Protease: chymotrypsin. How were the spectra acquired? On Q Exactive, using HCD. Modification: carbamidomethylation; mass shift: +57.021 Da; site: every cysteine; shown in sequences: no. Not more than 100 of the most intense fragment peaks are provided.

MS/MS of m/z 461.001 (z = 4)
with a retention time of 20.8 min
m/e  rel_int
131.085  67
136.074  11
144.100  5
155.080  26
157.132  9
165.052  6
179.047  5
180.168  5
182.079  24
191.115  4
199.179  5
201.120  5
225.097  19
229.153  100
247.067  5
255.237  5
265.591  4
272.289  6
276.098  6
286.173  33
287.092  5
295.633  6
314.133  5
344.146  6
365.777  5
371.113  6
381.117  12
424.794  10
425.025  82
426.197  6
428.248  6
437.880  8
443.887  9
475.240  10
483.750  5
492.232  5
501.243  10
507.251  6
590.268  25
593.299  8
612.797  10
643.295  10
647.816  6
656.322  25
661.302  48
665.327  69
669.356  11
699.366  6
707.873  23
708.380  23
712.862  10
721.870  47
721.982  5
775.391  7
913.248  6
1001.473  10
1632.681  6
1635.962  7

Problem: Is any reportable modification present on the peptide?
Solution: None.

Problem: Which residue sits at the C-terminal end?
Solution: Leucine or isoleucine (L/I)

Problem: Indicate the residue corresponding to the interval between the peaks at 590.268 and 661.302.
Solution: Subtraction gives 71.034, which matches the residue mass of alanine (A) (71.037).

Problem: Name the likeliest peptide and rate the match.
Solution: HSHIDAPKDIASGLIGPL 99%

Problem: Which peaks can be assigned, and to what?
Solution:
155.080 internal GP
225.097 b2
229.153 y2
286.173 y3
295.633 b5(2+)
344.146 b3-18
428.248 internal KDIA
443.887 b13(3+)
475.240 b4
492.232 b9-18(2+)
501.243 b9(2+)
590.268 b5
593.299 b11(2+)
643.295 b6-18
656.322 b13-18(2+)
661.302 b6
665.327 b13(2+)
712.862 b14-18(2+)
721.870 b14(2+)
1001.473 b9

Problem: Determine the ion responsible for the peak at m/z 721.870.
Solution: Peak m/z 721.870 -> b14(2+): the first 14 residues (HSHIDAPKDIASGL), charge 2+.